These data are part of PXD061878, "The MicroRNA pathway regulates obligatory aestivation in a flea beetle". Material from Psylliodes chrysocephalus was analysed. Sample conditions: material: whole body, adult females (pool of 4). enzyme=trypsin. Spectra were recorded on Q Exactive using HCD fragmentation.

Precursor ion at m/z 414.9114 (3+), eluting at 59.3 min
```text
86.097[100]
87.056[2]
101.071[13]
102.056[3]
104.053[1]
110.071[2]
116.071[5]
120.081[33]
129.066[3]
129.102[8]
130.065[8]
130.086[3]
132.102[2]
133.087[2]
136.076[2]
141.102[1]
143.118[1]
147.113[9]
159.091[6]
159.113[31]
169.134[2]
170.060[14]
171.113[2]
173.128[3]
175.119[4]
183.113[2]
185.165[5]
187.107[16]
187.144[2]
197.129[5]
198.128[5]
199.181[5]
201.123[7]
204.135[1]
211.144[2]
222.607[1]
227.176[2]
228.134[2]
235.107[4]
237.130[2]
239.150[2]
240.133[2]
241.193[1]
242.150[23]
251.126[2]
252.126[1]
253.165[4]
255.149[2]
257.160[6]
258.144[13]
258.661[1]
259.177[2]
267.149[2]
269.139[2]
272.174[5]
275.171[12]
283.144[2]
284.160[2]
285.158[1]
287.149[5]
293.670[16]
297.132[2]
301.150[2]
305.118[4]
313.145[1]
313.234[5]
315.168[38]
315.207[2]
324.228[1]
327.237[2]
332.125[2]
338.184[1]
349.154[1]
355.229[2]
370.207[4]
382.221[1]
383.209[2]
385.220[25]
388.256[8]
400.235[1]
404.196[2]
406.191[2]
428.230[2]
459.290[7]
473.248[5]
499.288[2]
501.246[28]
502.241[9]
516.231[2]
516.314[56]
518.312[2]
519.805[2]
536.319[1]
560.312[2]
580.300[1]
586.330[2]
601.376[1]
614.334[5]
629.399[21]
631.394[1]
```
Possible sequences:
#1 SVQWIIGALQK | 99%
Molecular formula: C58H95N15O15
Precursor error: -0.7 ppm
Matched intensity: 63%
Cleavages seen: 9 of 10
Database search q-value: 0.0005
Source protein: Acyl-coenzyme A oxidase (PSYICH_LOCUS4489, A0A9P0G630)
Protein positions: 484-494
Species: Psylliodes chrysocephalus
Precursor neutral mass: 1241.712 Da
Fragment ions: 86.10 (L/I immonium); 516.31 (y5); 315.17 (b3); 159.11 (a2); 501.25 (b4); 242.15 (internal-LQ); 629.40 (y6); 187.11 (b2); 258.14 (y2-NH3); 101.07 (Q immonium); 275.17 (y2); 147.11 (y1); 388.26 (y3); 129.10 (y1-H2O); 459.29 (y4); 257.16 (y2-H2O); 159.09 (W immonium); 199.18 (internal-II-CO); 473.25 (a4); 614.33 (b5); 370.21 (internal-GALQ); 130.09 (y1-NH3); 129.07 (internal-GA); 315.21 (y6^2+); 171.11 (internal-IG); 428.23 (internal-QWI); 227.18 (internal-II); 228.13 (internal-VQ); 499.29 (y5-NH3); 258.66 (y5^2+); 143.12 (internal-IG-CO)